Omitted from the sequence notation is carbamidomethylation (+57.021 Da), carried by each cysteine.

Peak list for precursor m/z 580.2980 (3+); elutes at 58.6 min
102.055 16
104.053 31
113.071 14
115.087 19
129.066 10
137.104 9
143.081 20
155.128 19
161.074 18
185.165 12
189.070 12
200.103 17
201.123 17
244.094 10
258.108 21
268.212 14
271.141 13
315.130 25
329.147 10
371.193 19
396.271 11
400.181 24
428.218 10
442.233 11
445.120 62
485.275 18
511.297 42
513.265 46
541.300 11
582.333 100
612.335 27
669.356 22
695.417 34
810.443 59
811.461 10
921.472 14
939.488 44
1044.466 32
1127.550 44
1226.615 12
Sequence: AAGAELVGMEDLADQIK[+8.0142]
Confidence in the match: firm
PTMs: a heavy SILAC label on K17; Bond coverage: 15 of 16; Protein: Large ribosomal subunit protein uL1 (rplA, P0A7L2)
Fragment annotation: 155.128 is y1, 268.212 is y2, 396.271 is y3, 511.297 is y4, 582.333 is y5, 695.417 is y6, 810.443 is y7, 939.488 is y8, 1127.550 is y10, 1226.615 is y11, 143.081 is b2, 200.103 is b3, 271.141 is b4, 400.181 is b5, 513.265 is b6, 612.335 is b7, 669.356 is b8, 1044.466 is b11, 921.472 is y8-H2O, 115.087 is a2, 129.066 is internal AG, 161.074 is internal GM-CO, 189.070 is internal GM, 244.094 is internal DQ, 258.108 is internal GAE, 315.130 is internal ADQ, 329.147 is internal AGAE, 371.193 is internal GAEL, 102.055 is imm(E), 104.053 is imm(M)

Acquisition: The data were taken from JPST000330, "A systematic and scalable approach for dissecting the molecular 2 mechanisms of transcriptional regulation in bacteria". The analysed material came from Escherichia coli. The study combines massively parallel reporter assays, DNA affinity chromatography with SILAC mass spectrometry, and information-theoretic modelling to dissect bacterial promoters in Escherichia coli. Promoter DNA regions, such as those of dgoR and purT, are used as baits to identify the transcription factors that bind them, with scrambled DNA as a control. SILAC-labelled E. coli lysates were enriched for proteins binding immobilised promoter DNA versus scrambled DNA, digested and analysed by LC-MS/MS on an LTQ Orbitrap Elite. Digest: trypsin. For these measurements the instrument was LTQ Orbitrap Elite and fragmentation was done by HCD.